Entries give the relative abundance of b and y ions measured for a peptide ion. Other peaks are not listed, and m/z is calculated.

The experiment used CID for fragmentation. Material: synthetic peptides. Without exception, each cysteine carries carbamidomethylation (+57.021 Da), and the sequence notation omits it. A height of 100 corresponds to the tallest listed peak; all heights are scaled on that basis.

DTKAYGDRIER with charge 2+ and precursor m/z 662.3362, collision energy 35
#1 416.214/3% [b4]
#2 417.246/4% [y3]
#3 454.733/2% [y7²⁺]
#4 490.251/5% [y8²⁺]
#5 554.299/5% [y9²⁺]
#6 573.347/15% [y4]
#7 575.280/2% [b10²⁺]
#8 579.277/2% [b5]
#9 604.823/100% [y10²⁺]
#10 636.299/4% [b6]
#11 751.326/8% [b7]
#12 907.427/2% [b8]
#13 908.458/2% [y7]
#14 1149.553/12% [b10]

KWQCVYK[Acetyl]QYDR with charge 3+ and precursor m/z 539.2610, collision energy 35
#1 175.119/4% [y1]
#2 227.108/4% [y3²⁺]
#3 290.146/15% [y2]
#4 291.138/7% [y4²⁺]
#5 302.139/5% [b4²⁺]
#6 315.182/4% [b2]
#7 351.673/13% [b5²⁺]
#8 376.190/20% [y5²⁺]
#9 433.205/12% [b6²⁺]
#10 443.240/13% [b3]
#11 453.209/50% [y3]
#12 457.722/37% [y6²⁺]
#13 507.256/15% [y7²⁺]
#14 518.258/100% [b7²⁺]
#15 581.268/95% [y4]
#16 582.287/55% [b8²⁺]
#17 587.271/23% [y8²⁺]
#18 603.271/14% [b4]
#19 651.301/6% [y9²⁺]
#20 663.819/12% [b9²⁺]
#21 702.339/46% [b5]
#22 721.332/13% [b10²⁺]
#23 744.340/6% [y10²⁺]
#24 751.373/39% [y5]
#25 865.403/15% [b6]
#26 914.437/22% [y6]
#27 1035.508/7% [b7]

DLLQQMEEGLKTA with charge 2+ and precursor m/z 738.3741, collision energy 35
#1 229.118/4% [b2]
#2 319.198/34% [y3]
#3 342.202/7% [b3]
#4 432.282/2% [y4]
#5 470.261/4% [b4]
#6 489.303/7% [y5]
#7 567.777/5% [y10²⁺]
#8 598.320/7% [b5]
#9 618.346/16% [y6]
#10 624.319/15% [y11²⁺]
#11 643.326/8% [b11²⁺]
#12 680.861/2% [y12²⁺]
#13 693.850/69% [b12²⁺]
#14 729.360/57% [b6]
#15 747.388/5% [y7]
#16 858.403/14% [b7]
#17 878.429/9% [y8]
#18 987.445/9% [b8]
#19 1006.487/12% [y9]
#20 1044.467/7% [b9]
#21 1134.546/9% [y10]
#22 1157.551/100% [b10]
#23 1247.630/2% [y11]
#24 1285.646/19% [b11]

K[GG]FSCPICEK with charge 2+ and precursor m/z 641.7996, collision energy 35
#1 276.155/6% [y2]
#2 390.214/34% [b2]
#3 436.186/26% [y3]
#4 477.246/15% [b3]
#5 549.270/3% [y4]
#6 568.747/1% [b8²⁺]
#7 646.323/4% [y5]
#8 734.329/1% [b5]
#9 806.354/25% [y6]
#10 847.413/15% [b6]
#11 893.386/100% [y7]
#12 1007.444/7% [b7]
#13 1040.454/8% [y8]
#14 1136.486/7% [b8]

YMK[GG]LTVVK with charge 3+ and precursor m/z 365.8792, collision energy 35
#1 147.113/11% [y1]
#2 173.128/6% [y3²⁺]
#3 223.652/14% [y4²⁺]
#4 246.181/18% [y2]
#5 269.128/23% [b3²⁺]
#6 280.194/4% [y5²⁺]
#7 295.111/29% [b2]
#8 325.670/45% [b4²⁺]
#9 345.250/54% [y3]
#10 376.194/12% [b5²⁺]
#11 401.263/100% [y6²⁺]
#12 425.728/13% [b6²⁺]
#13 446.297/64% [y4]
#14 466.784/21% [y7²⁺]
#15 475.262/5% [b7²⁺]
#16 537.249/7% [b3]
#17 559.381/13% [y5]
#18 650.333/7% [b4]
#19 751.381/2% [b5]
#20 850.449/1% [b6]

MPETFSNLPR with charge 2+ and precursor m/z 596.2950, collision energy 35
#1 175.119/1% [y1]
#2 229.101/8% [b2]
#3 272.172/18% [y2]
#4 358.143/14% [b3]
#5 367.203/1% [y6²⁺]
#6 385.256/8% [y3]
#7 417.727/1% [y7²⁺]
#8 459.191/6% [b4]
#9 482.248/4% [y8²⁺]
#10 499.299/9% [y4]
#11 530.775/100% [y9²⁺]
#12 586.331/65% [y5]
#13 606.259/3% [b5]
#14 693.291/3% [b6]
#15 733.399/26% [y6]
#16 807.334/2% [b7]
#17 834.447/27% [y7]
#18 920.418/7% [b8]
#19 963.489/20% [y8]
#20 1017.471/2% [b9]
#21 1060.542/13% [y9]

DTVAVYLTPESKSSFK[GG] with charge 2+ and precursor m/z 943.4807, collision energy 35
#1 316.150/2% [b3]
#2 387.187/10% [b4]
#3 486.256/9% [b5]
#4 512.259/1% [y8²⁺]
#5 562.783/3% [y9²⁺]
#6 582.288/1% [y4]
#7 649.319/10% [b6]
#8 696.356/5% [b13²⁺]
#9 700.856/3% [y11²⁺]
#10 710.383/4% [y5]
#11 739.872/1% [b14²⁺]
#12 750.391/5% [y12²⁺]
#13 762.403/13% [b7]
#14 785.909/8% [y13²⁺]
#15 797.415/7% [y6]
#16 813.406/2% [b15²⁺]
#17 835.443/3% [y14²⁺]
#18 863.451/18% [b8]
#19 885.967/7% [y15²⁺]
#20 926.458/9% [y7]
#21 1023.511/100% [y8]
#22 1124.558/60% [y9]
#23 1237.642/29% [y10]
#24 1400.706/43% [y11]
#25 1499.774/7% [y12]
#26 1570.811/2% [y13]

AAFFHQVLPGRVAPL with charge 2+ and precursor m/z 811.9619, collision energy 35
#1 229.155/1% [y2]
#2 290.150/1% [b3]
#3 555.361/2% [y5]
#4 574.277/13% [b5]
#5 593.856/17% [y11²⁺]
#6 612.383/10% [y6]
#7 662.370/16% [b12²⁺]
#8 667.391/5% [y12²⁺]
#9 697.888/100% [b13²⁺]
#10 702.336/23% [b6]
#11 709.436/98% [y7]
#12 740.925/6% [y13²⁺]
#13 746.415/7% [b14²⁺]
#14 776.443/1% [y14²⁺]
#15 801.404/24% [b7]
#16 822.520/39% [y8]
#17 914.488/66% [b8]
#18 921.588/34% [y9]
#19 1011.541/2% [b9]
#20 1049.647/26% [y10]
#21 1186.705/10% [y11]
#22 1224.664/2% [b11]
#23 1323.732/3% [b12]
#24 1333.774/1% [y12]
#25 1394.769/19% [b13]

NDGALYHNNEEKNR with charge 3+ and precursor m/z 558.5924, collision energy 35
#1 175.119/2% [y1]
#2 209.132/1% [y3²⁺]
#3 289.162/16% [y2]
#4 358.136/4% [b4]
#5 386.175/10% [b7²⁺]
#6 395.196/3% [y6²⁺]
#7 417.257/1% [y3]
#8 443.196/5% [b8²⁺]
#9 452.218/6% [y7²⁺]
#10 500.218/4% [b9²⁺]
#11 520.747/100% [y8²⁺]
#12 546.299/1% [y4]
#13 602.279/2% [y9²⁺]
#14 629.260/1% [b11²⁺]
#15 658.821/10% [y10²⁺]
#16 675.342/1% [y5]
#17 693.308/6% [b12²⁺]
#18 694.339/4% [y11²⁺]
#19 722.850/3% [y12²⁺]
#20 750.329/2% [b13²⁺]
#21 771.342/13% [b7]
#22 780.363/15% [y13²⁺]
#23 789.385/8% [y6]
#24 885.385/5% [b8]
#25 903.428/2% [y7]

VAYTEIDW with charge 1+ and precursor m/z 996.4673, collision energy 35
#1 320.124/2% [y2]
#2 334.176/2% [b3]
#3 433.208/2% [y3]
#4 435.224/3% [b4]
#5 562.251/8% [y4]
#6 564.266/41% [b5]
#7 663.298/10% [y5]
#8 677.350/55% [b6]
#9 792.377/100% [b7]
#10 826.362/20% [y6]

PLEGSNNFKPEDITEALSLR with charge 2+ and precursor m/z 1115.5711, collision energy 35
#1 375.235/2% [y3]
#2 484.240/2% [b5]
#3 488.319/2% [y4]
#4 559.356/8% [y5]
#5 573.804/1% [y10²⁺]
#6 598.283/2% [b6]
#7 686.378/3% [y12²⁺]
#8 688.399/3% [y6]
#9 712.326/4% [b7]
#10 759.912/1% [y13²⁺]
#11 771.875/2% [b14²⁺]
#12 789.446/8% [y7]
#13 859.394/7% [b8]
#14 873.955/3% [y15²⁺]
#15 902.531/22% [y8]
#16 917.471/3% [y16²⁺]
#17 945.981/16% [y17²⁺]
#18 971.973/1% [b18²⁺]
#19 987.489/18% [b9]
#20 1010.503/9% [y18²⁺]
#21 1017.557/9% [y9]
#22 1067.045/2% [y19²⁺]
#23 1084.542/6% [b10]
#24 1146.600/2% [y10]
#25 1213.585/4% [b11]
#26 1243.653/100% [y11]
#27 1328.612/10% [b12]
#28 1371.748/17% [y12]
#29 1441.696/4% [b13]
#30 1518.816/7% [y13]
#31 1542.743/2% [b14]
#32 1632.859/3% [y14]
#33 1671.786/3% [b15]
#34 1742.823/1% [b16]
#35 1855.907/3% [b17]

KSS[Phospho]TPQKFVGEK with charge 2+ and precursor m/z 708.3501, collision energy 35
#1 216.134/7% [b2]
#2 276.155/2% [y2]
#3 333.177/20% [y3]
#4 354.208/4% [y6²⁺]
#5 383.133/4% [b3]
#6 432.245/11% [y4]
#7 466.764/3% [y8²⁺]
#8 484.180/5% [b4]
#9 492.731/4% [b8²⁺]
#10 517.287/4% [y9²⁺]
#11 570.776/2% [b10²⁺]
#12 579.314/26% [y5]
#13 581.233/4% [b5]
#14 600.787/9% [y10²⁺]
#15 635.297/20% [b11²⁺]
#16 644.303/100% [y11²⁺]
#17 837.387/10% [b7]
#18 932.520/57% [y8]
#19 984.455/2% [b8]
#20 1033.568/28% [y9]
#21 1083.523/14% [b9]
#22 1140.545/3% [b10]
#23 1200.566/7% [y10]
#24 1269.588/10% [b11]
#25 1287.598/3% [y11]